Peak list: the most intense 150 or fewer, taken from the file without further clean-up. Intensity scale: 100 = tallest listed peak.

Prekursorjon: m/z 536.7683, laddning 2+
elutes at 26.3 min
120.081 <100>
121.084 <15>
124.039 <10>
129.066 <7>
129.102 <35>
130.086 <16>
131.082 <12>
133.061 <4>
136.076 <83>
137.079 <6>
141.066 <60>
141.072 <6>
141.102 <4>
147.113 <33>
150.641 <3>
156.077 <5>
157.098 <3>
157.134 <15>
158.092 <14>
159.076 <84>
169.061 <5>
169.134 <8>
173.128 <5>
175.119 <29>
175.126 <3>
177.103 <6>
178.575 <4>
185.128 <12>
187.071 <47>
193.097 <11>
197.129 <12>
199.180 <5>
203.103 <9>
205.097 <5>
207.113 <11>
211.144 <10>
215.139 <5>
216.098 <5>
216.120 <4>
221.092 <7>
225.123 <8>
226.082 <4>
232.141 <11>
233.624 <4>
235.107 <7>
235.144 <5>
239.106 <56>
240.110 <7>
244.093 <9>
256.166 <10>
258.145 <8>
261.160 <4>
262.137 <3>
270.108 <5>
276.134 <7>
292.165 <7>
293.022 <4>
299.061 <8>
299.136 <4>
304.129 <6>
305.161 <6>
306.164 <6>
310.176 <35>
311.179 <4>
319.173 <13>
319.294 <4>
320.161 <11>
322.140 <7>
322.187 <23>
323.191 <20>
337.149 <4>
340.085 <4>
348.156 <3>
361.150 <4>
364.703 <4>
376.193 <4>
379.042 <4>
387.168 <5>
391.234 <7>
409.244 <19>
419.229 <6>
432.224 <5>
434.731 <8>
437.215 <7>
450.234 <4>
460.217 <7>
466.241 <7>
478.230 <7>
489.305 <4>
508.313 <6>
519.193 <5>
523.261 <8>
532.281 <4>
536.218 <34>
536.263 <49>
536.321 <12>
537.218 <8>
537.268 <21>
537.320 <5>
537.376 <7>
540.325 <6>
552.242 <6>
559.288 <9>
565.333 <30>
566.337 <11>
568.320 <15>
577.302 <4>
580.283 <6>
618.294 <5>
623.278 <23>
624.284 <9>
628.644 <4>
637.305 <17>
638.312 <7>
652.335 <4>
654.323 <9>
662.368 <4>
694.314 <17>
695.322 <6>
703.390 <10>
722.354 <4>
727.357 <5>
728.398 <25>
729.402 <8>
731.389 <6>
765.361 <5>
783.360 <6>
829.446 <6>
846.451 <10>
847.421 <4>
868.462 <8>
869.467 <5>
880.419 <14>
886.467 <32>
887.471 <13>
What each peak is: {"147.113": "y1 +K", "310.176": "y2 +Y", "409.244": "y3 +V", "508.313": "y4 +V", "565.333": "y5 +G", "728.398": "y6 +Y", "364.703": "y6^2+", "829.446": "y7 +T", "886.467": "y8 +G", "187.071": "b2 +GE", "244.093": "b3 +G", "129.102": "y1-H2O", "130.086": "y1-NH3", "292.165": "y2-H2O", "391.234": "y3-H2O", "868.462": "y8-H2O", "434.731": "y8-H2O^2+", "169.061": "b2-H2O", "226.082": "b3-H2O", "159.076": "a2", "216.098": "a3", "256.166": "internal-GVV", "304.129": "internal-GTY-H2O", "320.161": "internal-YGV", "322.140": "internal-GTY", "419.229": "internal-YGVV", "136.076": "immonium Y", "137.079": "immonium Y 13C", "311.179": "y2 13C", "566.337": "y5 13C", "729.402": "y6 13C", "869.467": "y8-H2O 13C", "887.471": "y8 13C"}
Possible identities:
1. GEGTYGVVYK: confident, 99%
Mods: none
Elemental formula: C49H73N11O16
Precursor mass error: -1.5 ppm
Cleavages seen: 8 of 9
Measured neutral mass: 1071.522 Da
Order not fixed by the main ion series: G1-E2

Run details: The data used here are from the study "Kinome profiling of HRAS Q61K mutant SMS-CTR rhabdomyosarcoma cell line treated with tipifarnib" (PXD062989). The material is from Homo sapiens. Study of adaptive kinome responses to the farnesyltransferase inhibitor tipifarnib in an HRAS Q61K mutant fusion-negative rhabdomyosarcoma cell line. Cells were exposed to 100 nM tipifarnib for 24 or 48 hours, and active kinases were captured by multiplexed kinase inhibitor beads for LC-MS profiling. The sample: strain: SMS-CTR; material: rhabdomyosarcoma cell line; genotype: HRAS Q61K mutant; extract: multiplexed kinase inhibitor bead enrichment. The sample was digested using trypsin. How were the spectra acquired? On Q Exactive HF, using HCD.